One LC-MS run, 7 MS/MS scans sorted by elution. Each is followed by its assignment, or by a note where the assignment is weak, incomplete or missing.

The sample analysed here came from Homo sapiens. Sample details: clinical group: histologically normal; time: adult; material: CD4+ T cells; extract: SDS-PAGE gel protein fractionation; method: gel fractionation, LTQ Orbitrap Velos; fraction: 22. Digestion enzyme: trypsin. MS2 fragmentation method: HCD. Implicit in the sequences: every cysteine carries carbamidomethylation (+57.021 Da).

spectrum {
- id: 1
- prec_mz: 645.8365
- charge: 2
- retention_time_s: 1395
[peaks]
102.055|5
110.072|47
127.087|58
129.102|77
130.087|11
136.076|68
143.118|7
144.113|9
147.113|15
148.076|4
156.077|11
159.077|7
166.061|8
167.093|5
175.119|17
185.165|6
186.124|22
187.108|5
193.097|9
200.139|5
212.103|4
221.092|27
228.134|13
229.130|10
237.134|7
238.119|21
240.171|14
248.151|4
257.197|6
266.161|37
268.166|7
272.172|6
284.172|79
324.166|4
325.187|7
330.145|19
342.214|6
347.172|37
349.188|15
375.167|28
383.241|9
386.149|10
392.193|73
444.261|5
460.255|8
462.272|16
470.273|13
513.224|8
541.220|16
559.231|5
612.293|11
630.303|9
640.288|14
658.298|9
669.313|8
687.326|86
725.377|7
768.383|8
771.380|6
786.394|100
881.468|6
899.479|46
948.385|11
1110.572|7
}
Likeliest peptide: [+43.0058]-YGKIVGCSVHK
Confidence: near certain
Modifications: carbamylation on the N-terminus; Share of listed intensity explained: 62%; Cleavages seen: 8 of 10
Peak labels:
- 147.11: y1
- 284.17: y2
- 383.24: y3
- 470.27: y4
- 630.30: y5
- 687.33: y6
- 786.39: y7
- 899.48: y8
- 392.19: b3
- 129.10: y1-H2O
- 130.09: y1-NH3
- 266.16: y2-H2O
- 612.29: y5-H2O
- 669.31: y6-H2O
- 768.38: y7-H2O
- 881.47: y8-H2O
- 375.17: b3-NH3
- 186.12: internal GK
- 187.11: internal SV
- 237.13: internal VH
- 324.17: internal SVH
- 110.07: imm. H
- 136.08: imm. Y

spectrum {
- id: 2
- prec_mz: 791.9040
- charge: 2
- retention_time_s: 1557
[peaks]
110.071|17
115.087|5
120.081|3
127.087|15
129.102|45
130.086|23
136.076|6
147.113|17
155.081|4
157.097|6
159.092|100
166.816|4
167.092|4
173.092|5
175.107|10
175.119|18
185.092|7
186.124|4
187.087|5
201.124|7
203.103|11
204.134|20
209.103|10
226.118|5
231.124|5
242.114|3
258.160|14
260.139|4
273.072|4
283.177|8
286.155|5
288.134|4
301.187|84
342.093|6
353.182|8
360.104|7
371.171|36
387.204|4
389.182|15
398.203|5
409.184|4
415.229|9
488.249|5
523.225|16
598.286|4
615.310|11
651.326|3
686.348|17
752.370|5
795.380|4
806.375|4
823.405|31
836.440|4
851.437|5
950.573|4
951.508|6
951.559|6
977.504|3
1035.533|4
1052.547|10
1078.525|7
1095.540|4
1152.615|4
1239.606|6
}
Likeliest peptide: TTWVTK[+43.0058]HAAENPGK
Confidence: near certain
Modifications: carbamylation on K6; Share of listed intensity explained: 76%; Cleavages seen: 10 of 13
Peak labels:
- 147.11: y1
- 204.13: y2
- 301.19: y3
- 415.23: y4
- 615.31: y6
- 686.35: y7
- 823.41: y8
- 203.10: b2
- 389.18: b3
- 488.25: b4
- 129.10: y1-H2O
- 130.09: y1-NH3
- 186.12: y2-H2O
- 283.18: y3-H2O
- 398.20: y4-NH3
- 598.29: y6-NH3
- 806.38: y8-NH3
- 1078.53: y10-NH3
- 185.09: b2-H2O
- 371.17: b3-H2O
- 175.11: a2
- 127.09: internal PG-CO
- 155.08: internal PG
- 201.12: internal VT
- 209.10: internal HA
- 258.16: internal WV-CO
- 260.14: internal TW-CO
- 286.16: internal WV
- 288.13: internal TW
- 387.20: internal TWV
- 409.18: internal HAAE
- 110.07: imm. H
- 159.09: imm. W

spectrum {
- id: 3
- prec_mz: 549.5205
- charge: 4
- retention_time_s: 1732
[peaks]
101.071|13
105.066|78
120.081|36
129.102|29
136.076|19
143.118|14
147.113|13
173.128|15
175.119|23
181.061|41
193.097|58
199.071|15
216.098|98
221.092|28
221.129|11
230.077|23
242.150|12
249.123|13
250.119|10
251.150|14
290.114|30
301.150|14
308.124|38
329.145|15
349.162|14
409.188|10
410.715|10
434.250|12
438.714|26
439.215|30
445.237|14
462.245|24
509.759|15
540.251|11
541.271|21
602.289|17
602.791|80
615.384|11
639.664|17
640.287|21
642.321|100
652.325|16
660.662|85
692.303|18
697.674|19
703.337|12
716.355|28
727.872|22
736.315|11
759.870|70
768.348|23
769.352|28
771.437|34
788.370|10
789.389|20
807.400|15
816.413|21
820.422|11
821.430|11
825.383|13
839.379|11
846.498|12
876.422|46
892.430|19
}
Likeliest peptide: SQGGPHLSGAVGEEIRPSM[+15.9949]NR
Confidence: near certain
Modifications: oxidation on M19; Share of listed intensity explained: 36%; Cleavages seen: 9 of 20
Peak labels:
- 175.12: y1
- 445.24: y7(2+)
- 509.76: y8(2+)
- 602.79: y10(2+)
- 652.33: y11(2+)
- 716.36: y13(2+)
- 759.87: y14(2+)
- 816.41: y15(2+)
- 660.66: y19(3+)
- 216.10: b2
- 892.43: b10
- 727.87: y14-CH4SO(2+)
- 807.40: y15-H2O(2+)
- 876.42: y16-NH3(2+)
- 199.07: b2-NH3
- 349.16: internal GGPH
- 101.07: imm. Q

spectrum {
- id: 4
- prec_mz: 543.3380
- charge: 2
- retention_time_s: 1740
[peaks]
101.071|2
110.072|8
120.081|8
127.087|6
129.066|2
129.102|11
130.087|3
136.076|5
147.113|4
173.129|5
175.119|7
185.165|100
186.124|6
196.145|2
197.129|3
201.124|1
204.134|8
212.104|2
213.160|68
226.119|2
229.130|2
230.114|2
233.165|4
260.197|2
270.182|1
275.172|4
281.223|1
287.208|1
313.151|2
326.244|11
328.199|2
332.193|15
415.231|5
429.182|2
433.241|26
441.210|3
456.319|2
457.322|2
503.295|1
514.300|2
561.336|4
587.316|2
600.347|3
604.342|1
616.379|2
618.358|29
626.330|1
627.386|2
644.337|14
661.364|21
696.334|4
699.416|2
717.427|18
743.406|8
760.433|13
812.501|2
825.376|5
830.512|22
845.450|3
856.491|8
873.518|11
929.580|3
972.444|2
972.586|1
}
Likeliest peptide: [+43.0058]-IVLVGKTGAGK
Confidence: likely
Other contenders: IVLVGK[+43.0058]TGAGK (long shot)
Peak labels (first sequence):
- 147.11: y1
- 204.13: y2
- 275.17: y3
- 332.19: y4
- 433.24: y5
- 561.34: y6
- 618.36: y7
- 717.43: y8
- 830.51: y9
- 929.58: y10
- 130.09: y1-NH3
- 186.12: y2-H2O
- 415.23: y5-H2O
- 600.35: y7-H2O
- 699.42: y8-H2O
- 812.50: y9-H2O
- 129.10: a1
- 212.10: internal TGA-H2O
- 230.11: internal TGA
- 270.18: internal LVG

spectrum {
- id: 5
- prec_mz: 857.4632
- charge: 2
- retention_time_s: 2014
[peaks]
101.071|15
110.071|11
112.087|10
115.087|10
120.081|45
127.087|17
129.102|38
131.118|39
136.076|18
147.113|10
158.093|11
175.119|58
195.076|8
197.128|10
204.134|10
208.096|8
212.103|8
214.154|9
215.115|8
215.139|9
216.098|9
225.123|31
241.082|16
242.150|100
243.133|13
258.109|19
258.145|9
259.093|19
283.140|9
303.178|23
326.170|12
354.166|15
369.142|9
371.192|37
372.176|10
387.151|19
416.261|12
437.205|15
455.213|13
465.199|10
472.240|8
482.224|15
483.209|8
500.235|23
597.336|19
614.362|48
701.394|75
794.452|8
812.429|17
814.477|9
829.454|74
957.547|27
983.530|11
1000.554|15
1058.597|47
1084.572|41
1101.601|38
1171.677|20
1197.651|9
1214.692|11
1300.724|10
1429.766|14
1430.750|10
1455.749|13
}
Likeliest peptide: LQEEITK[+43.0058]QSPTLQR
Confidence: near certain
Modifications: carbamylation on K7; Share of listed intensity explained: 67%; Cleavages seen: 11 of 13
Peak labels:
- 175.12: y1
- 303.18: y2
- 416.26: y3
- 614.36: y5
- 701.39: y6
- 829.45: y7
- 1000.55: y8
- 1101.60: y9
- 1214.69: y10
- 242.15: b2
- 371.19: b3
- 500.24: b4
- 158.09: y1-NH3
- 597.34: y5-NH3
- 812.43: y7-NH3
- 983.53: y8-NH3
- 1084.57: y9-NH3
- 1197.65: y10-NH3
- 1455.75: y12-NH3
- 225.12: b2-NH3
- 354.17: b3-NH3
- 482.22: b4-H2O
- 483.21: b4-NH3
- 214.15: a2
- 472.24: a4
- 197.13: internal IT-H2O
- 215.14: internal IT
- 216.10: internal QS
- 241.08: internal EE-H2O
- 243.13: internal EI
- 258.11: internal QE
- 259.09: internal EE
- 369.14: internal QEE-H2O
- 372.18: internal EEI
- 387.15: internal QEE
- 101.07: imm. Q
- 112.09: imm. R-NH3

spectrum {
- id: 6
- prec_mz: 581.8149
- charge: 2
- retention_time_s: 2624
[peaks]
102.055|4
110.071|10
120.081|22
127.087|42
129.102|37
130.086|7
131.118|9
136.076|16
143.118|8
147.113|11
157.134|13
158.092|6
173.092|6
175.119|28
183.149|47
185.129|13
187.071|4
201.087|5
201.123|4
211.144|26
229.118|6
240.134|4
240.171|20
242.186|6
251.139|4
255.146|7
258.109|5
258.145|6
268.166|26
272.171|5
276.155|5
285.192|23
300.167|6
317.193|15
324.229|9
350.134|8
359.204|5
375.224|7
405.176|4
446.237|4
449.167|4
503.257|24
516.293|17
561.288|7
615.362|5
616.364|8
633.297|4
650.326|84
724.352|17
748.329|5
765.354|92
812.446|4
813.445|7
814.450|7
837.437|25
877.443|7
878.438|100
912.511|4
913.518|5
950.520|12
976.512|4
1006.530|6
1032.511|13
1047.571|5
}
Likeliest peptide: [+43.0058]-LKIDFGEAAR
Confidence: near certain
Modifications: carbamylation on the N-terminus; Share of listed intensity explained: 56%; Cleavages seen: 8 of 9
Peak labels:
- 175.12: y1
- 317.19: y3
- 446.24: y4
- 503.26: y5
- 650.33: y6
- 765.35: y7
- 878.44: y8
- 1006.53: y9
- 285.19: b2
- 359.20: b6(2+)
- 158.09: y1-NH3
- 300.17: y3-NH3
- 633.30: y6-NH3
- 748.33: y7-NH3
- 268.17: b2-NH3
- 129.10: a1
- 173.09: internal EA-CO
- 187.07: internal GE
- 201.09: internal EA
- 201.12: internal ID-CO
- 229.12: internal ID
- 242.19: internal KI
- 258.11: internal GEA
- 405.18: internal FGEA
- 449.17: internal DFGE
- 102.06: imm. E
- 120.08: imm. F

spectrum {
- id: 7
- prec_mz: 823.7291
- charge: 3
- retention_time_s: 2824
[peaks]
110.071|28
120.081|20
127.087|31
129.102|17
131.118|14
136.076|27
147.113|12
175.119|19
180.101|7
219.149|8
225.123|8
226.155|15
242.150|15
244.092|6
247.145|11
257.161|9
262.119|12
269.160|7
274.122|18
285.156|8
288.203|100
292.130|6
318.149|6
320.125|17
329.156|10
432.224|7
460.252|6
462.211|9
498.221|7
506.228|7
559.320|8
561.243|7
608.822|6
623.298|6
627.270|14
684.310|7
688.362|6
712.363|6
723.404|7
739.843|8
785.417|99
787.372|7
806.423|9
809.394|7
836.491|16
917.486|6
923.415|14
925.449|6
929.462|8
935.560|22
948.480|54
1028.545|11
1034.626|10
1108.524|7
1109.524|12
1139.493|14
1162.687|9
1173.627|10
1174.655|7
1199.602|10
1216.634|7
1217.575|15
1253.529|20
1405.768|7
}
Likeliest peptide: RGDFFYHSENPK[+43.0058]YPEVGDLR
Confidence: near certain
Modifications: carbamylation on K12; Share of listed intensity explained: 57%; Cleavages seen: 12 of 19
Peak labels:
- 175.12: y1
- 288.20: y2
- 460.25: y4
- 559.32: y5
- 688.36: y6
- 785.42: y7
- 948.48: y8
- 1216.63: y10
- 608.82: y10(2+)
- 329.16: b3
- 623.30: b5
- 923.42: b7
- 462.21: b7(2+)
- 1139.49: b9
- 1253.53: b10
- 627.27: b10(2+)
- 1199.60: y10-NH3
- 561.24: b9-H2O(2+)
- 244.09: internal EN
- 269.16: internal PK[+43.0058]
- 320.13: internal GDF
- 432.22: internal PK[+43.0058]Y
- 498.22: internal PEVGD
- 110.07: imm. H
- 120.08: imm. F
- 136.08: imm. Y